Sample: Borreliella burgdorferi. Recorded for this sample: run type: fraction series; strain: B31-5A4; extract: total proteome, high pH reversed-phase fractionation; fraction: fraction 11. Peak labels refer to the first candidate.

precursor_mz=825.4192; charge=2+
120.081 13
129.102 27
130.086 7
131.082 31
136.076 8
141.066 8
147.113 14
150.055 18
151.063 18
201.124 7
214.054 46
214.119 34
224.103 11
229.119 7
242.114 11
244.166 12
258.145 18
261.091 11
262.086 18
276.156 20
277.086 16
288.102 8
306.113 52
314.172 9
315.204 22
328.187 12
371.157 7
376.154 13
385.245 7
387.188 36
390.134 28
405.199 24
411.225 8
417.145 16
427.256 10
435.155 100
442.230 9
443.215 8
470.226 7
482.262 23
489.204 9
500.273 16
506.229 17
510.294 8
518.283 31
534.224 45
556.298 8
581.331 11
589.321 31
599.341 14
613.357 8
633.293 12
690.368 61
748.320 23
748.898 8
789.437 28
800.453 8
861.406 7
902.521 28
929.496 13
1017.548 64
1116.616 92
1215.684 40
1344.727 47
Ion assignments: no ion series assigned
Candidate: not identified
Precursor neutral mass: 1648.824 Da